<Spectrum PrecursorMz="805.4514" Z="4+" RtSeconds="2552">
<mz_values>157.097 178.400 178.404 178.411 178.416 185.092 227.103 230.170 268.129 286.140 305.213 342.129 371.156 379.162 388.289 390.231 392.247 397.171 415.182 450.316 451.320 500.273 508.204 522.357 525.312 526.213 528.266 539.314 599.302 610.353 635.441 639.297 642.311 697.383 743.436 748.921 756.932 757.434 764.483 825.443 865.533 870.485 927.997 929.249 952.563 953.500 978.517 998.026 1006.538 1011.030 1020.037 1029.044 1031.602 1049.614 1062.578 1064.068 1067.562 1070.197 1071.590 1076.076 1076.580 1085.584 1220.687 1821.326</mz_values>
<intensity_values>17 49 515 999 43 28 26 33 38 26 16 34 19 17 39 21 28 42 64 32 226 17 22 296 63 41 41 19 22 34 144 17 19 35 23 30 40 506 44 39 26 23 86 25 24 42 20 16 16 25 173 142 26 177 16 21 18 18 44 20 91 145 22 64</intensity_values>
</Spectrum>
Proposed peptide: (+304.21)-SFASQQQK(+304.21)PEDTTIPSTELAK(+304.21)
P(correct): 99%
Cleavages seen: 18 of 20
Peptide ends: one end was not made by the enzyme
Order taken from the database: Q7-K8, P9-E10
Identified fragments:
m/z 451.32: y1
m/z 522.36: y2
m/z 635.44: y3
m/z 764.48: y4
m/z 865.53: y5
m/z 952.56: y6
m/z 1049.61: y7
m/z 525.31: y7²⁺
m/z 392.25: b1
m/z 539.31: b2
m/z 610.35: b3
m/z 697.38: b4
m/z 825.44: b5
m/z 953.50: b6
m/z 757.43: b8²⁺
m/z 870.49: b10²⁺
m/z 928.00: b11²⁺
m/z 978.52: b12²⁺
m/z 1029.04: b13²⁺
m/z 1085.58: b14²⁺
m/z 1031.60: y7-H2O
m/z 748.92: b8-NH3²⁺
m/z 1020.04: b13-H2O²⁺
m/z 1076.58: b14-H2O²⁺
m/z 157.10: internal PS-CO
m/z 185.09: internal PS
m/z 227.10: internal PE
m/z 268.13: internal PST-H2O
m/z 286.14: internal PST
m/z 342.13: internal PED
m/z 415.18: internal PSTE
m/z 528.27: internal PSTEL
m/z 599.30: internal PSTELA
m/z 305.21: whole tag

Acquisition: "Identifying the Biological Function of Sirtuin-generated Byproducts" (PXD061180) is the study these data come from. Sample: Homo sapiens. Sample details: strain: HCT116; material: cell lysate; extract: soluble fraction after 48-58 °C heat gradient; multiplexed treatments: water control, O-acetyl-ADP-ribose, ADP-ribose, nicotinamide, NAD, AMP (1 mM each). The enzyme used for digestion was trypsin. Peptides were fragmented with HCD and the spectra were recorded on Orbitrap Fusion Lumos.